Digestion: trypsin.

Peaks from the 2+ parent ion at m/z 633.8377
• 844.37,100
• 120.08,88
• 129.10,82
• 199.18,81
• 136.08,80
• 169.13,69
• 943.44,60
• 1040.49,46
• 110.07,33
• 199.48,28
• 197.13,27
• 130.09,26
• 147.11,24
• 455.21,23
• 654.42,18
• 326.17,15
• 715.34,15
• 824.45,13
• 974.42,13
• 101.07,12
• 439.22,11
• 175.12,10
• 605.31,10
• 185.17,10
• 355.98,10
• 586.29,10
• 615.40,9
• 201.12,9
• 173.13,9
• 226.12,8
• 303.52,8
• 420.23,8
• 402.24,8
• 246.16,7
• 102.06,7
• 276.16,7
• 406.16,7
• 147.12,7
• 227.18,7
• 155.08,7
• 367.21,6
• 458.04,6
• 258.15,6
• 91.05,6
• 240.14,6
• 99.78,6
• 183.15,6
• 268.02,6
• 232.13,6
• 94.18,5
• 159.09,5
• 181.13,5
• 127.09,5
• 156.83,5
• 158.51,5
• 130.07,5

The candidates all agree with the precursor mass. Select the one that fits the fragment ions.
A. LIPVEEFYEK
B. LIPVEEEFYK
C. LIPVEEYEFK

Best fit: A
Tally of matched b and y ions: 9 for A, 7 for B and 7 for C.

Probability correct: 99%
Identified fragments:
  102.06 Imm-E
  120.08 Imm-F
  129.10 y1-H2O
  130.09 y1-NH3
  136.08 Imm-Y
  147.11 y1
  169.13 int. PV-CO
  197.13 int. PV
  199.18 a2
  227.18 b2
  258.15 y2-H2O
  276.16 y2
  326.17 int. PVE
  406.16 int. EEF
  439.22 y3
  455.21 int. PVEE
  586.29 y4
  715.34 y5
  844.37 y6
  943.44 y7
  1040.49 y8